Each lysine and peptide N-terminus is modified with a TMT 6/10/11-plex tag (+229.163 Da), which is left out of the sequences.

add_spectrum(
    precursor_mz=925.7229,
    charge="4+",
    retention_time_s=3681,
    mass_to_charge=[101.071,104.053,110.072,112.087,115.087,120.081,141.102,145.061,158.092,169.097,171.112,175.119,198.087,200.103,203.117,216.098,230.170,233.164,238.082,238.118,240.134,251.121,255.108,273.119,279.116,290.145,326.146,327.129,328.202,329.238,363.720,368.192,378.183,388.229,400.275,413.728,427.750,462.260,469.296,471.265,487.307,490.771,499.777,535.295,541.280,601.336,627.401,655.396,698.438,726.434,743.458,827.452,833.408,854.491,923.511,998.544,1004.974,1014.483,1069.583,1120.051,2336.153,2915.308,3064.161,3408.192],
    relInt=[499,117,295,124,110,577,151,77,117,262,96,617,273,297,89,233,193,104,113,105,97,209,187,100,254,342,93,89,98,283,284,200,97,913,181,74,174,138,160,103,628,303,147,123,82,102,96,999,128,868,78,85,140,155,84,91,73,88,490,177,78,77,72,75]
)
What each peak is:
  175.12 y1
  388.23 y4
  833.41 y9
  601.34 y12²⁺
  1120.05 y22²⁺
  329.24 b1
  400.28 b2
  487.31 b3
  655.40 b5
  726.43 b6
  854.49 b7
  998.54 b9
  1069.58 b10
  158.09 y1-NH3
  1004.97 y20-H2O²⁺
  469.30 b3-H2O
  923.51 b8-H2O
  627.40 a5
  698.44 a6
  141.10 internal-PA-CO
  145.06 internal-SG
  169.10 internal-PA
  198.09 internal-QS-H2O
  200.10 internal-AQ
  216.10 internal-QS
  240.13 internal-PAA
  251.12 internal-FM-CO
  255.11 internal-QSG-H2O
  273.12 internal-QSG
  279.12 internal-FM
  368.19 internal-PAAQ
  378.18 internal-FMV
  101.07 imm Q
  104.05 imm M
  110.07 imm H
  112.09 imm R-NH3
  120.08 imm F
  230.17 whole tag
Sequence: VASPAAQSGAIFMVIENHGASDDRLVSAATDAAAR isolated at M+1 (85%); alternatively VASPAAQSGAIFMVIEN[Deamidated]HGASDDRLVSAATDAAAR (5%)
The extra dalton could be deamidation or an isotope peak.
Chemical formula: C154[13C]4H257N46[15N]O53S
Calculated mass: 3697.8685 Da
Source protein: Copper chaperone PCu(A)C (D1114_16400, A0AAX1UHT2)
Residues: 34-68
Protein's organism: Cereibacter sphaeroides
Precursor neutral mass: 3698.862 Da (M+1 peak)
Residues the ladder does not order: P4-A5, S8-G9, I11-M13, V14-D23, R24-V26, S27-D31

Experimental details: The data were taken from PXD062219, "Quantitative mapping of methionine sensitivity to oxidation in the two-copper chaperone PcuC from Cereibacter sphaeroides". Species of origin: Cereibacter sphaeroides. Conditions of this sample: material: purified recombinant protein (PcuC). Proteins were cut into peptides with trypsin. MS/MS acquired on Q Exactive.